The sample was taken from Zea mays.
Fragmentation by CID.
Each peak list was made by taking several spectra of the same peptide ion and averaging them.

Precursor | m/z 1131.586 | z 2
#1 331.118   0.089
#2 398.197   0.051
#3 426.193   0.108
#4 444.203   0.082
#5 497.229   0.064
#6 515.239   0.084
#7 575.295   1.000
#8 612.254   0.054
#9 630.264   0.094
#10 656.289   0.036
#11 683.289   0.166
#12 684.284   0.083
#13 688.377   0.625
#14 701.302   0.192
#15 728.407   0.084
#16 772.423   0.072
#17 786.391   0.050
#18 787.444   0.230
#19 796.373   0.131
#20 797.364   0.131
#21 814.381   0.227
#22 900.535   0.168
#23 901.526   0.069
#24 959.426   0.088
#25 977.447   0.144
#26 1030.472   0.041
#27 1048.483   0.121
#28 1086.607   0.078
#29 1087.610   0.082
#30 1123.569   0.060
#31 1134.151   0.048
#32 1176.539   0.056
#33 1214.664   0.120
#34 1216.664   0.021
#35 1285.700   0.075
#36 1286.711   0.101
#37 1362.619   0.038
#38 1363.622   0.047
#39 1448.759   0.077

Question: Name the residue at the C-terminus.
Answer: That is lysine (K).

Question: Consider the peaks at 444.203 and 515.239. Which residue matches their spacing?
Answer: Between the peaks lies a gap of 71.036, matching alanine (A), for which the residue mass is 71.037.

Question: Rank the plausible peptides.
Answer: ENSIADALYAQWLVLPETTK
Reliability: 99%

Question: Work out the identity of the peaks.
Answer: 575.30 y5, 688.38 y6, 787.44 y7, 900.54 y8, 1086.61 y9, 1214.66 y10, 1285.70 y11, 1448.76 y12, 331.12 b3, 444.20 b4, 515.24 b5, 630.26 b6, 701.30 b7, 814.38 b8, 977.45 b9, 1048.48 b10, 1176.54 b11, 1362.62 b12, 772.42 y13-H2O^2, 426.19 b4-H2O, 497.23 b5-H2O, 612.25 b6-H2O, 683.29 b7-H2O, 796.37 b8-H2O, 797.36 b8-NH3, 959.43 b9-H2O, 1030.47 b10-H2O, 786.39 a8, 684.28 b7-H2O 13C, 901.53 y8 13C, 1087.61 y9 13C, 1286.71 y11 13C, 1363.62 b12 13C